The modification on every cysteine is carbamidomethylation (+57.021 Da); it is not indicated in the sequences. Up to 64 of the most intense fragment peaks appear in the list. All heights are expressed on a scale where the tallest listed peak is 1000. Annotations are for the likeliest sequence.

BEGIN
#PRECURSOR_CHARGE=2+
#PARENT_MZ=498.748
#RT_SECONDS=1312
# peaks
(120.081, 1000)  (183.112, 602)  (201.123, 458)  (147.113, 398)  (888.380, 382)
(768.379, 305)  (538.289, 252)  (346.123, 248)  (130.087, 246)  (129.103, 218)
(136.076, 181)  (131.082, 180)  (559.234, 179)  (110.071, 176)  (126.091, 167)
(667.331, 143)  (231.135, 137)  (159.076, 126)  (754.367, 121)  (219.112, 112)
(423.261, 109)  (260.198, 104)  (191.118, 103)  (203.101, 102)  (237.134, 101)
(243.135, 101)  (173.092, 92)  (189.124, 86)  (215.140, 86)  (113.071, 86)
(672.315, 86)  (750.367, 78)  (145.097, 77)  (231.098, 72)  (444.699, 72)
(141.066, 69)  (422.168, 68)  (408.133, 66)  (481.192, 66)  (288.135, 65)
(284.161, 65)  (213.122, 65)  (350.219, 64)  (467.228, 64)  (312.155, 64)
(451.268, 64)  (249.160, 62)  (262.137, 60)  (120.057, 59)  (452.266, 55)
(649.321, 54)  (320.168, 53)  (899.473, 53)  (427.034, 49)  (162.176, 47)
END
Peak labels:
y_1 +K: 147.113
y_2 +I: 260.198
y_3 +Y: 423.261
y_4 +D: 538.289
y_5 +E: 667.331
y_6 +T: 768.379
y_1-H2O: 129.103
y_1-NH3: 130.087
y_5-H2O: 649.321
y_6-H2O: 750.367
b_3-H2O: 312.155
a_2: 201.123
TED internal: 346.123
imm Y: 136.076
Call: EVTEDYIK
Est. probability: 0.99
Also possible: -
Modifications: none
Elemental formula: C44H69N9O17
Calculated monoisotopic mass: 995.4811 Da
Share of listed intensity explained: 35%
Bond coverage: 6 of 7
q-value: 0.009
Neutral mass: 995.481 Da
Residues whose order the peaks leave open: E1-V2

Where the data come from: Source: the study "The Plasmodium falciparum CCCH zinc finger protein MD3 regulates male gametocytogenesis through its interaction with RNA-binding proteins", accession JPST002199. Digested with trypsin. Frag. method: HCD.